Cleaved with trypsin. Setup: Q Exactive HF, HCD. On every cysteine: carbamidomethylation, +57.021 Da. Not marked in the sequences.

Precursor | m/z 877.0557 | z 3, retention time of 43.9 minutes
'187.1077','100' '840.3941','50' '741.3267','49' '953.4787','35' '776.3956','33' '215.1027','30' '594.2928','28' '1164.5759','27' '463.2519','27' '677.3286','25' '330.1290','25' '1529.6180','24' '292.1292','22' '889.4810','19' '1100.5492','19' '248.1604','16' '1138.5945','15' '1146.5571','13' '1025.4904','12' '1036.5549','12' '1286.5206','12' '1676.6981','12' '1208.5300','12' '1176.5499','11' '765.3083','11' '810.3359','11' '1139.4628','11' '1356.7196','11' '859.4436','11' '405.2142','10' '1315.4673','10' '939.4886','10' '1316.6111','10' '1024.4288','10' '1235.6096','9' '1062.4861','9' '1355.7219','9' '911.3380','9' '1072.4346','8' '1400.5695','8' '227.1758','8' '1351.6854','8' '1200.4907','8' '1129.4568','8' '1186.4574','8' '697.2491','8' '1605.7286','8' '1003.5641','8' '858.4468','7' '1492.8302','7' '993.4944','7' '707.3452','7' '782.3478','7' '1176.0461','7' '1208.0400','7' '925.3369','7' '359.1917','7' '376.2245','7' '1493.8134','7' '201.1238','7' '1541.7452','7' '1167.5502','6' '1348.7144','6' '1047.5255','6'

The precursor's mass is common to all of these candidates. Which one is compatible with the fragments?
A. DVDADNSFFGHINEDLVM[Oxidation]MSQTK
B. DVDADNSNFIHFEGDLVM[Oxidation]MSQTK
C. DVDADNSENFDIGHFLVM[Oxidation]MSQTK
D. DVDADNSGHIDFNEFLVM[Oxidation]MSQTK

Option D. Matched b and y ions: 11 for A, 11 for B, 14 for C and 20 for D.

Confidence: very likely, 95%
Annotated peaks: 187.1077 [a2], 215.1027 [b2], 248.1604 [y2], 330.1290 [b3], 359.1917 [y3-NH3], 376.2245 [y3], 463.2519 [y4], 594.2928 [y5], 677.3286 [y6-CH4SO], 741.3267 [y6], 765.3083 [b14(2+)], 776.3956 [y7-CH4SO], 840.3941 [y7], 889.4810 [y8-CH4SO], 911.3380 [b9], 953.4787 [y8], 1024.4288 [b10], 1036.5549 [y9-CH4SO], 1100.5492 [y9], 1139.4628 [b11], 1208.0400 [y21(2+)], 1286.5206 [b12], 1400.5695 [b13], 1529.6180 [b14], 1605.7286 [y13], 1676.6981 [b15]